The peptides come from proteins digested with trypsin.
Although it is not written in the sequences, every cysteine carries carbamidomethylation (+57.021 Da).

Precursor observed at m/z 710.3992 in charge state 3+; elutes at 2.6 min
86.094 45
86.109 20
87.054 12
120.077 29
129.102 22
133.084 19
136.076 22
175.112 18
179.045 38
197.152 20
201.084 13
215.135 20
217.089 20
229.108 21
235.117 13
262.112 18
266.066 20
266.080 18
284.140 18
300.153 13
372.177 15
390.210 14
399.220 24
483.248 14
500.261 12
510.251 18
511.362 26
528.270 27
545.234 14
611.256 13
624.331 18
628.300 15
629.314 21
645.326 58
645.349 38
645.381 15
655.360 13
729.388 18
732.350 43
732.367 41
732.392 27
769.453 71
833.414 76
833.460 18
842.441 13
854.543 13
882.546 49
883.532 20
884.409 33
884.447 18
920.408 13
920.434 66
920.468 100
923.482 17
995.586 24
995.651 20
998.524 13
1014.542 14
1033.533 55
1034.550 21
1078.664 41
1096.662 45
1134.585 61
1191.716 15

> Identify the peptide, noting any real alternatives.
1. KILGVEEIITLSTSPMELR (high)

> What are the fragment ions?
y7: 833.414
b7: 769.453
y8: 920.434
y10: 1134.585
y9: 1033.533
b8: 882.546
imm. L/I: 86.094
b10: 1096.662
y6: 732.367
b10-H2O: 1078.664
y5: 645.349
b5: 511.362
y11 2+: 624.331
EEI internal: 372.177
y5-NH3: 628.300
b11-H2O: 1191.716

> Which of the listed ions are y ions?
y5, y6, y7, y8, y9, y10 and y11.

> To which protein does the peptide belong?
Urease accessory protein UreF (ureF, A0A6F8EFB2, Helicobacter pylori), residues 105 to 123.